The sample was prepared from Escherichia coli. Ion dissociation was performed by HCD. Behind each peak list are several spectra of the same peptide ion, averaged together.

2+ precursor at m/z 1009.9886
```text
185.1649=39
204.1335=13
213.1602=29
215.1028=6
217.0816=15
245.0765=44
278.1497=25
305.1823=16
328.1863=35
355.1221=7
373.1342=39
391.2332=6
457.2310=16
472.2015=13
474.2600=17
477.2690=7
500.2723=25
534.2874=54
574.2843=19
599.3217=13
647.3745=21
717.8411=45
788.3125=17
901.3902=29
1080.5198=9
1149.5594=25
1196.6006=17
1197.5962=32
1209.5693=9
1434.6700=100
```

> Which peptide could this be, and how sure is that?
IVDEQPGAEC[+57.0215]QL[+31.9898]IGTATGK
Confidence in the match: secure, 99%
Not ruled out: nothing close

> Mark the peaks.
- y(2), 204.1335
- y(3), 305.1823
- y(5), 477.2690
- y(6), 534.2874
- y(7), 647.3745
- y(10), 1080.5198
- y(11), 1209.5693
- y(14), 1434.6700
- y(14)²⁺, 717.8411
- b(2), 213.1602
- b(3), 328.1863
- b(4), 457.2310
- a(2), 185.1649
- int. VD, 215.1028
- int. DE-CO, 217.0816
- int. DE, 245.0765
- int. DEQ-H2O, 355.1221
- int. DEQ, 373.1342
- int. VDEQ, 472.2015